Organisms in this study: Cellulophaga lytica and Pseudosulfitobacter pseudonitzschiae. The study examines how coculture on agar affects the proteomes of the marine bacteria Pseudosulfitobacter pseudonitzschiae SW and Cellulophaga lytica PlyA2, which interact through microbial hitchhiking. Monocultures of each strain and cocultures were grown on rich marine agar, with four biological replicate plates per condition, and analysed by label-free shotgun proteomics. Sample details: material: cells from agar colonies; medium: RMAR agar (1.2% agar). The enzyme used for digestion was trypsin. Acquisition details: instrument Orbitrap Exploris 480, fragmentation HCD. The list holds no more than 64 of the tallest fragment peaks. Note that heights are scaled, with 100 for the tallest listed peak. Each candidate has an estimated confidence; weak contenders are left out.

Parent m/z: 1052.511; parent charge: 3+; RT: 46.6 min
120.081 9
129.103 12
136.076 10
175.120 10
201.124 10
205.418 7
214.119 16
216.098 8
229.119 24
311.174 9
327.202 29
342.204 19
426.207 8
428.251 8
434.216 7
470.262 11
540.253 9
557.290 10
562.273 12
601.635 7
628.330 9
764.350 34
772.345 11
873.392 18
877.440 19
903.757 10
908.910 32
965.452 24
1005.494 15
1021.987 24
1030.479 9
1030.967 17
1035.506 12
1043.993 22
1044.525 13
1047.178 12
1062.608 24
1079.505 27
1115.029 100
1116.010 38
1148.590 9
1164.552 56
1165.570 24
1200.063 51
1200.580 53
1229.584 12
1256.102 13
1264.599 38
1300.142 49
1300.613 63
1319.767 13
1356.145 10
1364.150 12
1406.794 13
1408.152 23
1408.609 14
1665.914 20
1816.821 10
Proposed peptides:
  LDLSQAEAVADLIASDNEASHQIAMQQMR | 99%
Modified residues: none
Formula: C130H215N39O48S2
Calculated monoisotopic mass: 3154.5023 Da
Explained intensity: 56%
Source protein: tRNA modification GTPase MnmE (mnmE, F0REK8)
Organism: Cellulophaga lytica
Neutral mass: 3154.511 Da
Residues whose order the peaks leave open: L1-D2, S15-D16, N17-E18, S20-H21, A24-M25, Q27-M28
Marked peaks: 1115.029 y20(2+), 1300.613 y11, 1164.552 y21(2+), 1200.063 y22(2+), 1264.599 y23(2+), 764.350 y6, 908.910 y16(2+), 1079.505 y19(2+), 229.119 b2, 965.452 y17(2+), 1021.987 y18(2+), 342.204 b3, 877.440 y7, 873.392 y15(2+), 1005.494 y8, 1256.102 y23-NH3(2+), 1229.584 y10, 1364.150 y25(2+), 562.273 y4, 772.345 y13(2+), 201.124 a2, 175.120 y1, 557.290 b5, 1816.821 y16, 628.330 b6, 216.098 internal SQ, 434.216 y3